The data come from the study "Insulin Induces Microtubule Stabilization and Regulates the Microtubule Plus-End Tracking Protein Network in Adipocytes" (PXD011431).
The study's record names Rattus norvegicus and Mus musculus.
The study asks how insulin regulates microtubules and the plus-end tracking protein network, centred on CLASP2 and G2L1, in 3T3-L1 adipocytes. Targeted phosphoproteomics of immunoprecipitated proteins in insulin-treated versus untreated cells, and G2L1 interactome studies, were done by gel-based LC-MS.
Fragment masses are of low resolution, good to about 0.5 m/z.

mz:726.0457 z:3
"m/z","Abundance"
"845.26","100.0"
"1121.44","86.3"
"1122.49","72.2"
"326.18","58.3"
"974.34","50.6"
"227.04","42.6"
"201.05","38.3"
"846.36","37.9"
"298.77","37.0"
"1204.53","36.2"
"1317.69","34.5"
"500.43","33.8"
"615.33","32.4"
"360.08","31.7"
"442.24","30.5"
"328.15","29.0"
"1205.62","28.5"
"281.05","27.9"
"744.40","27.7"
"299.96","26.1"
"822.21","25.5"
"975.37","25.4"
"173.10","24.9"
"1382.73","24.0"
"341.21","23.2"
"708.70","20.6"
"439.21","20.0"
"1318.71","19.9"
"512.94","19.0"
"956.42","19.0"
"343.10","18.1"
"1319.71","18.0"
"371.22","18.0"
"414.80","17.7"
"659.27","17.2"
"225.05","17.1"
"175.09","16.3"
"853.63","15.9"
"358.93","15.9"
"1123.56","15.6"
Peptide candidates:
1. AELGVPEVLM[Oxidation]FETEDLVLR (prob. 0.99)
Mods: oxidation on M10 | Formula: C97H158N22O32S | Mass error: +0.9 ppm | Intensity explained: 48% | Precursor neutral mass: 2175.115 Da | Order not shown by the fragments: A1-E2, L3-G4, V5-M10, L16-L18
Annotated peaks:
- 175.09: y1+
- 500.43: y4+
- 615.33: y5+
- 744.40: y6+
- 845.26: y7+
- 974.34: y8+
- 1121.44: y9+
- 201.05: b2+
- 371.22: b4+
- 956.42: y8-H2O+
- 173.10: a2+
- 343.10: a4+
- 846.36: y7+ isotope
- 975.37: y8+ isotope
- 1122.49: y9+ isotope